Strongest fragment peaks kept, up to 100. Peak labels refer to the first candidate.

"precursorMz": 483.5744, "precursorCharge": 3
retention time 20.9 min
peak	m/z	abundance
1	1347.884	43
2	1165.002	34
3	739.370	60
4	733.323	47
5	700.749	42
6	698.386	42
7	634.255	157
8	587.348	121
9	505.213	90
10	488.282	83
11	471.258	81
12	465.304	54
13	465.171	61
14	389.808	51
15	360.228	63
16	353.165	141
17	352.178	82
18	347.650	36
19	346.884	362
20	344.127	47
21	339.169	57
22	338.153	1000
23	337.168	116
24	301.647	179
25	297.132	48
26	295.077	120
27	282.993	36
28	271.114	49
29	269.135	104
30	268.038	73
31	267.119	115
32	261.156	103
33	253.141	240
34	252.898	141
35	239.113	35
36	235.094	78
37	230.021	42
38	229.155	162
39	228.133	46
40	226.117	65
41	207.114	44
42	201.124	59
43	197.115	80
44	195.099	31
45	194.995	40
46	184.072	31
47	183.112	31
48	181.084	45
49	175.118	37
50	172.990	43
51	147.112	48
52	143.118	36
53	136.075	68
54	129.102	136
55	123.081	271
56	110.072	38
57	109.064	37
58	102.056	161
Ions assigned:
| m/z | ion |
|---|---|
| 102.056 | Imm-E |
| 634.255 | b5 |
| 129.102 | y1-H2O |
| 587.348 | y5 |
| 295.077 | b2 |
| 261.156 | y2 |
| 505.213 | b4 |
| 488.282 | y4 |
| 471.258 | y4-NH3 |
| 147.112 | y1 |
| 733.323 | b6 |
| 698.386 | y6-H2O |
Suggested sequence: M(ox)M(ox)PIEVEVQVNK
Reliability: very strong
Alternatives: none
Mods: oxidation on M1 and oxidation on M2 | Calculated mass: 1447.7051 Da | Precursor mass error: -2.6 ppm | Explained intensity: 21% | Bond coverage: 8 of 11 | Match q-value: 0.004 | Precursor neutral mass: 1447.701 Da

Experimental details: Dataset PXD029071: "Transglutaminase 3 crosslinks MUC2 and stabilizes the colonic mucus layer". Sampled organism(s): Mus musculus. Recorded for this sample: strain: C57BL/6N; material: colonic mucus, MUC2 gel band; genotype: wild type. Proteolytic enzyme: trypsin. MS2 spectra: HCD, acquired on Q Exactive HF.